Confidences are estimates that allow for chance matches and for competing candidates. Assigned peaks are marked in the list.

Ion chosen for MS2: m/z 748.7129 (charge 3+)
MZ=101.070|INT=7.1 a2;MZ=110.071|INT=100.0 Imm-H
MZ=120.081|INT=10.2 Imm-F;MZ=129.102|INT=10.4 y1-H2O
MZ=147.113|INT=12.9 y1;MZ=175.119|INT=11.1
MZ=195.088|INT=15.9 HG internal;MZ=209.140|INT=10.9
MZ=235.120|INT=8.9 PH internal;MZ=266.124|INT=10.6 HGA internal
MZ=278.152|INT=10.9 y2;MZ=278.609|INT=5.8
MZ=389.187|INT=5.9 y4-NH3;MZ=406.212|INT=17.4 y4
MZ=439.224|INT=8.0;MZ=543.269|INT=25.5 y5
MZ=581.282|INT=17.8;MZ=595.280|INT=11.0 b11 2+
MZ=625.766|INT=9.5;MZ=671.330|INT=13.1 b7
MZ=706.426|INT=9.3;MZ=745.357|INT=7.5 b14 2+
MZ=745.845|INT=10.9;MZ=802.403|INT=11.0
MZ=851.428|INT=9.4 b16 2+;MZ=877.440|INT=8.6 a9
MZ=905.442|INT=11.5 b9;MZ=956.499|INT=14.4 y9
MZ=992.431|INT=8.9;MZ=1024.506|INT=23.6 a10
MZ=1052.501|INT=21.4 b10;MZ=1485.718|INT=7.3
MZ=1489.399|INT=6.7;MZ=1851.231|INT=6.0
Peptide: AGNNGTRPHFHVSNLVHGAMK [99%]
Theoretical neutral mass: 2243.1130 Da | Mass error: +1.7 ppm | Matched intensity: 74% | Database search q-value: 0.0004 | Measured neutral mass: 2243.117 Da | Residues the ladder does not order: A1-R7, P8-H9, S13-N14, L15-V16, G18-A19

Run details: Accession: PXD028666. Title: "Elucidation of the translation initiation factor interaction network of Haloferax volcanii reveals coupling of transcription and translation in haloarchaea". Organism: Haloferax volcanii. Digestion of the proteins employed trypsin. The instrument in this experiment was LTQ Orbitrap Velos; ions were fragmented by HCD.